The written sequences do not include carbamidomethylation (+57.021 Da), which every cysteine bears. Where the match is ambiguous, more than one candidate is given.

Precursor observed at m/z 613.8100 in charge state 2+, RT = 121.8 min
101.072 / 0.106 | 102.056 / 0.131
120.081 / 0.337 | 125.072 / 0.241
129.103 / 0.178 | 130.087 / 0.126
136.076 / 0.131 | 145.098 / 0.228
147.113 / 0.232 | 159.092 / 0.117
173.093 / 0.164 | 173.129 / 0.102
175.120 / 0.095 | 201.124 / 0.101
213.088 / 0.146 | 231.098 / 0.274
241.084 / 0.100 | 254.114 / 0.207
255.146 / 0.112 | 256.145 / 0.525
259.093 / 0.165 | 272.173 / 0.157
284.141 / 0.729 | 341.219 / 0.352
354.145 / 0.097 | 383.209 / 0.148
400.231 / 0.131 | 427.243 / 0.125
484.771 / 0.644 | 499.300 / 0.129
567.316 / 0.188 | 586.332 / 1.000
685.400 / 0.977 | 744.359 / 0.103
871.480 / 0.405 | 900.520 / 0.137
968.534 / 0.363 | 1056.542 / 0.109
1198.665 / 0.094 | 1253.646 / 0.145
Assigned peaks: 101.07 = Imm-Q | 102.06 = a(1) | 159.09 = Imm-W | 175.12 = y(1) | 231.10 = a(2) | 241.08 = b(2)-H2O | 255.15 = y(2)-NH3 | 256.15 = PW-CO internal | 259.09 = b(2) | 272.17 = y(2) | 284.14 = PW internal | 383.21 = y(3)-NH3 | 400.23 = y(3) | 427.24 = y(7)-H2O++ | 484.77 = y(8)++ | 499.30 = y(4) | 586.33 = y(5) | 685.40 = y(6) | 871.48 = y(7) | 968.53 = y(8)
Assignment: EQ(deam)PWVSVQPR - almost certain, 99%
Modified residues: deamidation on Q2; Chemical formula: C55H83N15O17; Monoisotopic mass: 1225.6091 Da; Cleavages seen: 8 of 9; Protein match: Cytoplasmic dynein 1 heavy chain 1 (DYNC1H1, Q14204); Residues: 1348-1357; Taxon: Homo sapiens; Stretches of unproven order: E1-Q2

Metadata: The sample was taken from Homo sapiens. Conditions of this sample: material: cells; extract: HLA class I bound peptides (immunoprecipitation); fraction: SCX fraction 1. Fragmented by HCD.